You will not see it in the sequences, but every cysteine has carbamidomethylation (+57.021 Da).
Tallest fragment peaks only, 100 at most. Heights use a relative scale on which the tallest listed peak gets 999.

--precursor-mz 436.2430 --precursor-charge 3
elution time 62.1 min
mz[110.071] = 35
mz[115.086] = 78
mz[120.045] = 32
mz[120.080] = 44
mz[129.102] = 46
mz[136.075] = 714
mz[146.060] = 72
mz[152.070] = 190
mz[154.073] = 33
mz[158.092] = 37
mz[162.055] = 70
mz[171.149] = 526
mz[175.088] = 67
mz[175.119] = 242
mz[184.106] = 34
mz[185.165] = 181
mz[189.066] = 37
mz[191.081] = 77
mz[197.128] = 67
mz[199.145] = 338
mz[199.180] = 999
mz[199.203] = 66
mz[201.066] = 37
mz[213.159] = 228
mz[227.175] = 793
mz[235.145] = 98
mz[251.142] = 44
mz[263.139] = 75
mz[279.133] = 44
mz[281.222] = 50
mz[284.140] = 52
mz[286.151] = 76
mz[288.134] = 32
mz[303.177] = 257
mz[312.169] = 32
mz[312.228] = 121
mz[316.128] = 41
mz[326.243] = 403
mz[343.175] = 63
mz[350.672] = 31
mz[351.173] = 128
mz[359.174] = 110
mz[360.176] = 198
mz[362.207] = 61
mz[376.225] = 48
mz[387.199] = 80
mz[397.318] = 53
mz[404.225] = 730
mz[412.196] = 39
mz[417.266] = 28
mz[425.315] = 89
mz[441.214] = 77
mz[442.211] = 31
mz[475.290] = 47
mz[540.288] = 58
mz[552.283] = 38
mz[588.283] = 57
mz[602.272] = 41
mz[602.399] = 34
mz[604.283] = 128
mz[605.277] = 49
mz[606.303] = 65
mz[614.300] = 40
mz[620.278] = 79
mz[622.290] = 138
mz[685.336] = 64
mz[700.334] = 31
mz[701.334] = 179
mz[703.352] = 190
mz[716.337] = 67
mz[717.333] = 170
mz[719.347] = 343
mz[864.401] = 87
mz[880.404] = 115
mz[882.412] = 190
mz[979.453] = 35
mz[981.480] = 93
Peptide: LLVVYPW[Dioxidation]TQR, probability 0.90
Elemental formula: C62H95N15O16
Calculated monoisotopic mass: 1305.7081 Da
Backbone bonds with an ion: 8 of 9
Stretches of unproven order: none
Labelled peaks: [(199.18, "a2"), (227.18, "b2"), (404.23, "y3"), (136.08, "immonium Y"), (171.15, "int(VV-CO)"), (326.24, "b3"), (719.35, "y5"), (199.15, "int(VV)"), (303.18, "y2"), (175.12, "y1"), (213.16, "int(LV)"), (360.18, "y5++"), (882.41, "y6"), (185.17, "int(LV-CO)"), (701.33, "y5-H2O"), (622.29, "y4"), (604.28, "y4-H2O"), (351.17, "y5-H2O++"), (312.23, "int(LVV)"), (235.15, "int(VY-CO)"), (981.48, "y7"), (425.32, "b4"), (864.40, "y6-H2O"), (387.20, "y3-NH3"), (286.15, "y2-NH3"), (263.14, "int(VY)"), (362.21, "int(VVY)"), (397.32, "a4"), (475.29, "int(LVVY)"), (316.13, "int(PW[Dioxidation])"), (158.09, "y1-NH3"), (288.13, "int(PW[Dioxidation]-CO)")]

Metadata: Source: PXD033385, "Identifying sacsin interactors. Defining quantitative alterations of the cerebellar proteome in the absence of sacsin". Species listed for the study: Homo sapiens and Mus musculus. Sample details: strain: C57BL/6; material: cerebellum; genotype: wild type; extract: whole tissue lysate (8 M urea); method: Orbitrap Exploris 480. Enzyme: trypsin. Fragmentation method: HCD.